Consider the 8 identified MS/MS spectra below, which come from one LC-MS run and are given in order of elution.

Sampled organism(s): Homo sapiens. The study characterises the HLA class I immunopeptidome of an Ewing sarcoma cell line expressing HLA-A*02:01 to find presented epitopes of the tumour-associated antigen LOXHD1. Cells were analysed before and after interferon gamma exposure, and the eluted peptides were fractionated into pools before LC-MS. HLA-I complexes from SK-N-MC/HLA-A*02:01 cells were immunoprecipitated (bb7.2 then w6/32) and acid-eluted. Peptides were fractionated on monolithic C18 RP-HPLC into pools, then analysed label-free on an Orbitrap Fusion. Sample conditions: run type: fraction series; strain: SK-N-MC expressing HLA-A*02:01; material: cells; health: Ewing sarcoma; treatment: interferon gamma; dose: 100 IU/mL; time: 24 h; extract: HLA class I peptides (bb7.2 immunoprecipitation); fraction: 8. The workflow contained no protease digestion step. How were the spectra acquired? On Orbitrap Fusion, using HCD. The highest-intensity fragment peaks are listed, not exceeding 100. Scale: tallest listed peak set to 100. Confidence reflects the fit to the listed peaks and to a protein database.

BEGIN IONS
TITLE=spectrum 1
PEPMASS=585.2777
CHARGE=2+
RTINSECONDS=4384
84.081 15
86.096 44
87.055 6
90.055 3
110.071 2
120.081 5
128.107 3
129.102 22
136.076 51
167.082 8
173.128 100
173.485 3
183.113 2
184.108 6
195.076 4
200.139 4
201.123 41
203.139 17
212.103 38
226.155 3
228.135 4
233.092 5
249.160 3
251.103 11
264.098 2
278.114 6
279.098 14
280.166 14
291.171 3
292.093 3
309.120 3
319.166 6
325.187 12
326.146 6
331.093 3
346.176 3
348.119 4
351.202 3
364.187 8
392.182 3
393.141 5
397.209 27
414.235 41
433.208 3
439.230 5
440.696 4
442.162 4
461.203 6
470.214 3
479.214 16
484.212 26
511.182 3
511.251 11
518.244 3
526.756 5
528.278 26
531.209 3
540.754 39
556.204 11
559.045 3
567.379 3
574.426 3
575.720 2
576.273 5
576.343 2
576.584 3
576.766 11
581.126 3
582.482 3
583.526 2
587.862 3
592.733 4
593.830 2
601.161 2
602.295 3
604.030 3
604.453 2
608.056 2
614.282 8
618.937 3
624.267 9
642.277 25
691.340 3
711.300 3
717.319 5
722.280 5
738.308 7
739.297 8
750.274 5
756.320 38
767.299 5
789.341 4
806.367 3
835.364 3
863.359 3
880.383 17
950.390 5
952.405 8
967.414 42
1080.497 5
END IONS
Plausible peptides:
#1 SLYDYNPNLA (high)
Labelled peaks: 86.096 [L/I immonium], 87.055 [N immonium], 90.055 [y1], 136.076 [Y immonium], 173.128 [a2], 183.113 [b2-H2O], 184.108 [int. NP-CO], 200.139 [int. NL-CO], 201.123 [b2], 203.139 [y2], 212.103 [int. NP], 228.135 [int. NL], 251.103 [int. YD-CO], 278.114 [int. YN], 279.098 [int. YD], 325.187 [int. PNL], 326.146 [int. NPN], 346.176 [b3-H2O], 364.187 [b3], 392.182 [int. LYD], 393.141 [int. DYN], 397.209 [y4-NH3], 414.235 [y4], 439.230 [int. NPNL], 442.162 [int. YDY], 461.203 [b4-H2O], 479.214 [b4], 511.251 [y5-NH3], 528.278 [y5], 556.204 [int. YDYN], 576.273 [prec-H2O++], 576.766 [prec-NH3++], 614.282 [a5], 624.267 [b5-H2O], 642.277 [b5], 691.340 [y6], 738.308 [b6-H2O], 739.297 [b6-NH3], 756.320 [b6], 789.341 [y7-NH3], 806.367 [y7], 835.364 [b7-H2O], 950.390 [b8-NH3], 952.405 [y8-NH3], 967.414 [b8], 1080.497 [b9]

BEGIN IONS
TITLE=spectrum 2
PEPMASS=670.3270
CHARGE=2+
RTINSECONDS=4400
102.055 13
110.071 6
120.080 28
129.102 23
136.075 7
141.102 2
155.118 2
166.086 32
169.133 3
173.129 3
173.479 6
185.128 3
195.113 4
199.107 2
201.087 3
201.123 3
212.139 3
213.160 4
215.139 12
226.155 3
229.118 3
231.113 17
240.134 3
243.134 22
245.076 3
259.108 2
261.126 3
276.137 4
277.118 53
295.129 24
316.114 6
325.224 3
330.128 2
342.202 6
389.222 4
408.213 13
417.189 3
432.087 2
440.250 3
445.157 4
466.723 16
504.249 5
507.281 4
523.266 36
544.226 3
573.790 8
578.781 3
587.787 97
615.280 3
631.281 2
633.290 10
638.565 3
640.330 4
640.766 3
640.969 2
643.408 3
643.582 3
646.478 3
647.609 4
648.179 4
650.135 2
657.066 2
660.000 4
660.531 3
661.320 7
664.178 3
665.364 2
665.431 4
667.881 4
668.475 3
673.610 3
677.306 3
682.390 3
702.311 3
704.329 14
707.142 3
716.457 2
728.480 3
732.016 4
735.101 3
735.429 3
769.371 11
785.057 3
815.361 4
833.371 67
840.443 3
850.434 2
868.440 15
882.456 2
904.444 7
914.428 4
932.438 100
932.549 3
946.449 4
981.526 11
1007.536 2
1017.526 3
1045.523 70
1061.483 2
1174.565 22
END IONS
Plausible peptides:
#1 KM(ox)IDEAEVLEF (high)
Labelled peaks: 102.055 [E immonium], 120.080 [F immonium], 166.086 [y1], 201.087 [int. EA], 201.123 [int. ID-CO], 212.139 [b2-CH4SO], 213.160 [int. VL], 215.139 [int. LE-CO], 229.118 [int. ID], 243.134 [int. LE], 245.076 [int. DE], 259.108 [b2-NH3], 261.126 [int. M(ox)I], 276.137 [b2], 277.118 [y2-H2O], 295.129 [y2], 316.114 [int. DEA], 325.224 [b3-CH4SO], 330.128 [int. EAE], 342.202 [int. EVL], 389.222 [b3], 408.213 [y3], 417.189 [b7++], 440.250 [b4-CH4SO], 445.157 [int. DEAE], 466.723 [b8++], 504.249 [b4], 507.281 [y4], 523.266 [b9++], 578.781 [b10-H2O++], 587.787 [b10++], 615.280 [b5-H2O], 633.290 [b5], 640.330 [b6-CH4SO], 661.320 [prec-H2O++], 704.329 [b6], 769.371 [b7-CH4SO], 815.361 [b7-H2O], 833.371 [b7], 868.440 [b8-CH4SO], 904.444 [a8], 914.428 [b8-H2O], 932.438 [b8], 981.526 [b9-CH4SO], 1017.526 [a9], 1045.523 [b9], 1174.565 [b10]

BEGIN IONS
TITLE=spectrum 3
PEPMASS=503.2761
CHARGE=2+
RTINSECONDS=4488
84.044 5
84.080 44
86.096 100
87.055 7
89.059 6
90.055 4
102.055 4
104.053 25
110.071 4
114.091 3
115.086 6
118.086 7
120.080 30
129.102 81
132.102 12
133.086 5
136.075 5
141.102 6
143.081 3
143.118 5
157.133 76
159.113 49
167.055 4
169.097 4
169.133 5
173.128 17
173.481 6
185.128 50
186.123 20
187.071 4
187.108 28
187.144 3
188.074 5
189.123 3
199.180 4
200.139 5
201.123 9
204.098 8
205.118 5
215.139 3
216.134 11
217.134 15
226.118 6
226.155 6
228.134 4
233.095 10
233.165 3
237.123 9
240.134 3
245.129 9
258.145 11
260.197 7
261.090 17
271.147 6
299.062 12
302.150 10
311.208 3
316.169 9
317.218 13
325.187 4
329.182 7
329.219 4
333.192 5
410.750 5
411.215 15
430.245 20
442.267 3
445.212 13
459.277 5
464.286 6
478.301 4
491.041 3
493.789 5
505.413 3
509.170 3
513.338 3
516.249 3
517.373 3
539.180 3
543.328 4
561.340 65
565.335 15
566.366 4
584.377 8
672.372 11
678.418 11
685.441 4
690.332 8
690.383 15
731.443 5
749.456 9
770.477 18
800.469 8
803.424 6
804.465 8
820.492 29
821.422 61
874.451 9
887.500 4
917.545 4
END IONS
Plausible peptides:
#1 ALMEPFGKL (high)
Labelled peaks: 84.044 [E-H2O immonium], 84.080 [K-NH3 immonium], 86.096 [L/I immonium], 102.055 [E immonium], 104.053 [M immonium], 114.091 [y1-H2O], 120.080 [F immonium], 132.102 [y1], 157.133 [a2], 185.128 [b2], 186.123 [int. GK], 217.134 [int. PF-CO], 233.095 [int. ME-CO], 245.129 [int. PF], 260.197 [y2], 261.090 [int. ME], 302.150 [int. PFG], 316.169 [b3], 317.218 [y3], 333.192 [int. FGK], 411.215 [y7++], 430.245 [int. PFGK], 445.212 [b4], 464.286 [y4], 561.340 [y5], 672.372 [y6-H2O], 690.383 [y6], 821.422 [y7], 874.451 [b8]
Likely also present: SVAALSKIFA (2+), giving 90.055 [y1], 187.108 [b2], 237.123 [y2], 258.145 [b3], 329.182 [b4], 442.267 [b5], 478.301 [y4], 565.335 [y5], 678.418 [y6], 749.456 [y7], 770.477 [b8], 820.492 [y8], 917.545 [b9]

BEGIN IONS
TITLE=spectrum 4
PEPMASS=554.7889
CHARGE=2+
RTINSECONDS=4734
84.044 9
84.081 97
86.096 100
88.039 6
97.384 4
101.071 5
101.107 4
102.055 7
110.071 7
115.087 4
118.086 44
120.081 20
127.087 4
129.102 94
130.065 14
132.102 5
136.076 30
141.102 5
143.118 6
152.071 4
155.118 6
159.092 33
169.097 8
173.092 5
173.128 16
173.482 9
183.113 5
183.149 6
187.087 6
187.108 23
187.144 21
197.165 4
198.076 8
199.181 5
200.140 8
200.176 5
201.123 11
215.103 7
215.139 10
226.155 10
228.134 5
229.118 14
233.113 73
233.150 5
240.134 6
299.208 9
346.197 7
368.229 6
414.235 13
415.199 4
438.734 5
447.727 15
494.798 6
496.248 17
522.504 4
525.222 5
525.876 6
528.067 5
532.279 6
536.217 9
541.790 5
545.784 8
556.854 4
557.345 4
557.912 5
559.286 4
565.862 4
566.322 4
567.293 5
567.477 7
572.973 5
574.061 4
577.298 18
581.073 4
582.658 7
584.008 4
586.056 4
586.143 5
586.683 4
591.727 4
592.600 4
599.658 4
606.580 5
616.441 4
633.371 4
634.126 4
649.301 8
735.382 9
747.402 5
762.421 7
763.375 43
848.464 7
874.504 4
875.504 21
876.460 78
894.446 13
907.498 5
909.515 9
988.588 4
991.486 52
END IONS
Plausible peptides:
#1 KVADYWLDV (high)
Labelled peaks: 84.081 [K-NH3 immonium], 86.096 [L/I immonium], 88.039 [D immonium], 101.107 [a1], 118.086 [y1], 136.076 [Y immonium], 159.092 [W immonium], 200.176 [a2], 201.123 [int. LD-CO], 215.103 [y2-H2O], 229.118 [int. LD], 233.113 [y2], 299.208 [b3], 346.197 [y3], 414.235 [b4], 415.199 [int. WLD], 438.734 [b7++], 496.248 [b8++], 532.279 [y4], 536.217 [int. ADYW], 545.784 [prec-H2O++], 559.286 [b5-H2O], 577.298 [b5], 735.382 [a6], 763.375 [b6], 848.464 [a7], 876.460 [b7], 991.486 [b8]

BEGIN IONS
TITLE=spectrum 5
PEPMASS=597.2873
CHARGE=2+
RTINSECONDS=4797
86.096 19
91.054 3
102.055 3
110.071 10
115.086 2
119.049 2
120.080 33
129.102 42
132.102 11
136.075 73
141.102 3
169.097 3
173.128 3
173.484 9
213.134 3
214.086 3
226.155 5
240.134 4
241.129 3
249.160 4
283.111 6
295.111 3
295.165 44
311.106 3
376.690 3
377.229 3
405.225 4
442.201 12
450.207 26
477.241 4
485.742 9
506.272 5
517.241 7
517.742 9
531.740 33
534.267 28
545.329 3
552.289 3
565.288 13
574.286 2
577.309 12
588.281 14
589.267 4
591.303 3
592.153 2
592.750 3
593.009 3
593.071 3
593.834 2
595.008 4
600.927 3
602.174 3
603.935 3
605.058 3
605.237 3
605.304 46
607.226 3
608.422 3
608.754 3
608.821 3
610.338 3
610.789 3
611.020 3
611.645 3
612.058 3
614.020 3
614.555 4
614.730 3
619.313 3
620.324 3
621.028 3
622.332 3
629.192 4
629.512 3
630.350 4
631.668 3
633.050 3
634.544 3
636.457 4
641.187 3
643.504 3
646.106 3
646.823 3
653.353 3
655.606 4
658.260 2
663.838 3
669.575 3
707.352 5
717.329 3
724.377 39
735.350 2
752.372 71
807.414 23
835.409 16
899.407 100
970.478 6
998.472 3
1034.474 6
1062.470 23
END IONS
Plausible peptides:
#1 RTFEAFM(ox)YL (high)
Labelled peaks: 86.096 [L/I immonium], 102.055 [E immonium], 120.080 [F immonium], 132.102 [y1], 136.075 [Y immonium], 241.129 [b2-NH3], 283.111 [int. M(ox)Y-CO], 295.111 [int. FM(ox)], 295.165 [y2], 311.106 [int. M(ox)Y], 376.690 [b6++], 377.229 [a3], 405.225 [b3], 442.201 [y3], 450.207 [b7++], 506.272 [a4], 517.241 [b4-NH3], 531.740 [b8++], 534.267 [b4], 565.288 [prec-CH4SO++], 577.309 [a5], 588.281 [prec-H2O++], 589.267 [y4], 605.304 [b5], 724.377 [a6], 735.350 [b6-NH3], 752.372 [b6], 835.409 [b7-CH4SO], 899.407 [b7], 998.472 [b8-CH4SO], 1034.474 [a8], 1062.470 [b8]

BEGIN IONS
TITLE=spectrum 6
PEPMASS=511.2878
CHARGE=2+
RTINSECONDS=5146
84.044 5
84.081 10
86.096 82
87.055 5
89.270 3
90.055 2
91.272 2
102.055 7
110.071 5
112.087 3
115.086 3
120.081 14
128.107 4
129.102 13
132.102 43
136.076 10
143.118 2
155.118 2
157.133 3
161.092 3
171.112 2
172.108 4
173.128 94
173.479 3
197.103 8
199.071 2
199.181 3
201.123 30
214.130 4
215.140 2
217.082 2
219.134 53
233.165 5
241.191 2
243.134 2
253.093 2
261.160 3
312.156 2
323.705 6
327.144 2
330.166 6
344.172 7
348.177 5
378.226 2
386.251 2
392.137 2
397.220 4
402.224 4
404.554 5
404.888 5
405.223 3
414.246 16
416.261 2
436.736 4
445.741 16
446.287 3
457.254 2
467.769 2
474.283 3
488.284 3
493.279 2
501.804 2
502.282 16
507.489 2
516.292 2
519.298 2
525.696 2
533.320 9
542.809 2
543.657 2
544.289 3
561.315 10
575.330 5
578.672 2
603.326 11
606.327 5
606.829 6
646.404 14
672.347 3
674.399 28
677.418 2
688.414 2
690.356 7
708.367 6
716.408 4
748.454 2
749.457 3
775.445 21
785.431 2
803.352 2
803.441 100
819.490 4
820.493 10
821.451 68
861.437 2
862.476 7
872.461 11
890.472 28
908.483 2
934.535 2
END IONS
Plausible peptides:
#1 SLGRFLESL (high)
Labelled peaks: 84.044 [E-H2O immonium], 86.096 [L/I immonium], 102.055 [E immonium], 112.087 [R-NH3 immonium], 120.081 [F immonium], 132.102 [y1], 143.118 [int. LG-CO], 171.112 [int. LG], 173.128 [a2], 199.071 [int. ES-H2O], 201.123 [b2], 214.130 [int. GR], 215.140 [int. LE-CO], 217.082 [int. ES], 219.134 [y2], 233.165 [int. FL-CO], 243.134 [int. LE], 261.160 [int. FL], 330.166 [y3-H2O], 348.177 [y3], 386.251 [a4], 397.220 [b4-NH3], 402.224 [b7++], 414.246 [b4], 436.736 [b8-H2O++], 445.741 [b8++], 467.769 [y8++], 474.283 [int. LGRF], 502.282 [prec-H2O++], 533.320 [a5], 544.289 [b5-NH3], 561.315 [b5], 646.404 [a6], 674.399 [b6], 775.445 [a7], 785.431 [b7-H2O], 803.441 [b7], 821.451 [y7], 862.476 [a8], 872.461 [b8-H2O], 890.472 [b8], 934.535 [y8]

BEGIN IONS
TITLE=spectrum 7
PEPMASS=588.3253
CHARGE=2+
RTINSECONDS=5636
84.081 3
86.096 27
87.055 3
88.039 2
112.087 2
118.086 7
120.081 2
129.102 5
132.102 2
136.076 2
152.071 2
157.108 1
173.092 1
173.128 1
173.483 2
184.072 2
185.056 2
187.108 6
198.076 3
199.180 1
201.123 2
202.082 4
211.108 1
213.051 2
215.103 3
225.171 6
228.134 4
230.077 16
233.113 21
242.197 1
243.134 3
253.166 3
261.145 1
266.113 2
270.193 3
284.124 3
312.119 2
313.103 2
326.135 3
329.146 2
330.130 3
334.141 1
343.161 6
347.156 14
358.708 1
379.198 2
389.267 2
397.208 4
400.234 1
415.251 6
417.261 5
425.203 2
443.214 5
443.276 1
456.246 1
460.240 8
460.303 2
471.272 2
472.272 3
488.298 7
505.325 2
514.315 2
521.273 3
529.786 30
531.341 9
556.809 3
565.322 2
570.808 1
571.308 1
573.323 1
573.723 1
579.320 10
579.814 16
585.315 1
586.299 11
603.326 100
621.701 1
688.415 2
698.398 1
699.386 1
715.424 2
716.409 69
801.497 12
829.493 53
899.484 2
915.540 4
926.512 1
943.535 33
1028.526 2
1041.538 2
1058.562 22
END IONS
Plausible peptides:
#1 RLFADILNDV (high)
Labelled peaks: 86.096 [L/I immonium], 87.055 [N immonium], 88.039 [D immonium], 112.087 [R-NH3 immonium], 118.086 [y1], 120.081 [F immonium], 202.082 [int. ND-CO], 215.103 [y2-H2O], 228.134 [int. LN], 230.077 [int. ND], 233.113 [y2], 242.197 [a2], 253.166 [b2-NH3], 270.193 [b2], 329.146 [y3-H2O], 330.130 [y3-NH3], 334.141 [int. FAD], 343.161 [int. LND], 347.156 [y3], 358.708 [b6++], 389.267 [a3], 400.234 [b3-NH3], 415.251 [b7++], 417.261 [b3], 443.214 [y4-NH3], 456.246 [int. DILN], 460.240 [y4], 460.303 [a4], 471.272 [b4-NH3], 472.272 [b8++], 488.298 [b4], 521.273 [b9-NH3++], 529.786 [b9++], 573.323 [y5], 579.320 [prec-H2O++], 579.814 [prec-NH3++], 585.315 [b5-H2O], 586.299 [b5-NH3], 603.326 [b5], 688.415 [a6], 698.398 [b6-H2O], 699.386 [b6-NH3], 716.409 [b6], 801.497 [a7], 829.493 [b7], 915.540 [a8], 926.512 [b8-NH3], 943.535 [b8], 1041.538 [b9-NH3], 1058.562 [b9]

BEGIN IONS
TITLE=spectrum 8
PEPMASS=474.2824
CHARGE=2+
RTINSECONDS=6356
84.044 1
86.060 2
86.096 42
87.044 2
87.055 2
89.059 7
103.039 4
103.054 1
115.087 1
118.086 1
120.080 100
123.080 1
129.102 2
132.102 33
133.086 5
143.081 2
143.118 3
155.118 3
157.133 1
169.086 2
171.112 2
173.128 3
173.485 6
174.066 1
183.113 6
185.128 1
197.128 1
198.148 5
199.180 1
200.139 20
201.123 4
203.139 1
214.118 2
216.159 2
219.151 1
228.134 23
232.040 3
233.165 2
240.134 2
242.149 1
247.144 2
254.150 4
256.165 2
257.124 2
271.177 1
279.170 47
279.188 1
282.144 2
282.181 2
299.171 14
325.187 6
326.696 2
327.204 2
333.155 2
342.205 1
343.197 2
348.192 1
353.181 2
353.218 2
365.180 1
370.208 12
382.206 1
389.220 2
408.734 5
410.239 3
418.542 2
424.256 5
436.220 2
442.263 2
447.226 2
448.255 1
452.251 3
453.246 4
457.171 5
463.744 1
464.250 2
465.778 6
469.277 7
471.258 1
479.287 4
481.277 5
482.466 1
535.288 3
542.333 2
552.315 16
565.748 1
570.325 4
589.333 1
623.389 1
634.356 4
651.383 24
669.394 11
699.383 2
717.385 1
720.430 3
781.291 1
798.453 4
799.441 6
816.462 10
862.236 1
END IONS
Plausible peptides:
#1 NLAAVTVFL (high)
Labelled peaks: 86.096 [L/I immonium], 87.055 [a1], 115.087 [int. AA-CO], 120.080 [F immonium], 132.102 [y1], 143.081 [int. AA], 143.118 [int. AV-CO], 157.133 [int. LA-CO], 171.112 [int. AV], 173.128 [int. VT-CO], 183.113 [int. VT-H2O], 185.128 [int. LA], 200.139 [a2], 201.123 [int. VT], 219.151 [int. VF-CO], 228.134 [b2], 242.149 [int. AAV], 247.144 [int. VF], 256.165 [int. LAA], 271.177 [a3], 279.170 [y2], 282.144 [b3-NH3], 299.171 [b3], 343.197 [int. AAVT], 348.192 [int. TVF], 353.181 [b4-NH3], 370.208 [b4], 452.251 [b5-NH3], 469.277 [b5], 479.287 [y4], 542.333 [a6], 552.315 [b6-H2O], 570.325 [b6], 651.383 [b7-H2O], 669.394 [b7], 720.430 [y7], 798.453 [b8-H2O], 799.441 [b8-NH3], 816.462 [b8]